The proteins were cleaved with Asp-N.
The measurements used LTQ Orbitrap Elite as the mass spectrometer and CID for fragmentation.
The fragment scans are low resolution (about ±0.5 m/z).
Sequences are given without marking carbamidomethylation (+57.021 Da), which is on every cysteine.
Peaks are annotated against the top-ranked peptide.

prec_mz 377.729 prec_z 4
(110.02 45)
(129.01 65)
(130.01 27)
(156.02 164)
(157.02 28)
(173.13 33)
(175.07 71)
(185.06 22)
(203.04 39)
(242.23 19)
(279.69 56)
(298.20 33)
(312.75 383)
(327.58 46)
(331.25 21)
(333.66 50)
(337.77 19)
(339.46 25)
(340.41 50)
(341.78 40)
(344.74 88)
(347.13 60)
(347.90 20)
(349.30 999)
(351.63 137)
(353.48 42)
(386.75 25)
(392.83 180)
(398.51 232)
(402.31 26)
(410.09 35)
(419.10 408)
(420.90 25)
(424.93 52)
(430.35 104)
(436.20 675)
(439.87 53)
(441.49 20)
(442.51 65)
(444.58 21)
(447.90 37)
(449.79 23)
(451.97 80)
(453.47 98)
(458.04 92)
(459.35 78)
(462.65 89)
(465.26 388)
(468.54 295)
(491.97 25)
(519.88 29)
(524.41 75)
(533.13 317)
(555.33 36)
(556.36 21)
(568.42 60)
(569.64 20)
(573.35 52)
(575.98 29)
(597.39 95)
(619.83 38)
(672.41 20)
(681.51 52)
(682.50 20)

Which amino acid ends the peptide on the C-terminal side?
The residue is histidine (H).

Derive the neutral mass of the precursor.
1506.887 Da, the result of (m/z minus 1.00728) times 4.

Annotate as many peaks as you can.
y1 (156.02), y7^2+ (419.10), y8^2+ (468.54), y8^3+ (312.75), y9^2+ (533.13), y10^3+ (398.51), y11^3+ (436.20), y12^3+ (465.26), b2 (203.04), b5 (573.35), b6 (672.41), a2 (175.07), immonium H (110.02)

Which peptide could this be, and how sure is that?
DSLKEVLKRALVH
Assignment confidence: 99%

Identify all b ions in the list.
b2, b5 and b6.

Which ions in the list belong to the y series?
y1, y7, y8, y9, y10, y11 and y12.

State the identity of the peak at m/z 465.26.
At m/z 465.26: y12^3+, corresponding to the last 12 residues (SLKEVLKRALVH), charge 3+.